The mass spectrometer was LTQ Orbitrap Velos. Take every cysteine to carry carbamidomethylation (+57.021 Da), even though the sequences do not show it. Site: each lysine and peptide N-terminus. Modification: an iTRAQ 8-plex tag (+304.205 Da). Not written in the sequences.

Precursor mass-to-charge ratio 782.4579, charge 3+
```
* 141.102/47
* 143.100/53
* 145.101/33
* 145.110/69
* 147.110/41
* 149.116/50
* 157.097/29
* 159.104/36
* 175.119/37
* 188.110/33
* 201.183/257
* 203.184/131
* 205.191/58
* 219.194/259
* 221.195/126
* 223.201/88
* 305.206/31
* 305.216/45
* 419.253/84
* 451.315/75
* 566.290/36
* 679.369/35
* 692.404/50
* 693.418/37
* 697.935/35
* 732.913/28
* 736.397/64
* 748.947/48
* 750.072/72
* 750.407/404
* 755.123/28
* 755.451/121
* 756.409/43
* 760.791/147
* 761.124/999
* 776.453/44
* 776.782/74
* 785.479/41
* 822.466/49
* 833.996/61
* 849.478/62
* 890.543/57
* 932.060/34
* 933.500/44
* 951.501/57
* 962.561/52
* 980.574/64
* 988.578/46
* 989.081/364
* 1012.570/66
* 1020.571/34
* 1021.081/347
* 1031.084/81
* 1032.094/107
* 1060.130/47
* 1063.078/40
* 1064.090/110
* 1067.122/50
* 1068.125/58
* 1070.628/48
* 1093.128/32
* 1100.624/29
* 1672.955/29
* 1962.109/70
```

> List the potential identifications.
#1 NM[Oxidation]LGLLKEENQK, probability 0.99

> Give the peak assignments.
305.216: cleaved tag | 419.253: b1 | 451.315: y1 | 566.290: b2 | 679.369: b3 | 692.404: y6++ | 693.418: y3 | 697.935: b7++ | 736.397: b4 | 748.947: y7++ | 761.124: parent-CH4SO+++ | 776.453: parent-H2O+++ | 776.782: parent-NH3+++ | 785.479: b5-CH4SO | 822.466: y4 | 833.996: y9++ | 849.478: b5 | 890.543: y10++ | 933.500: y5-H2O | 951.501: y5 | 962.561: b6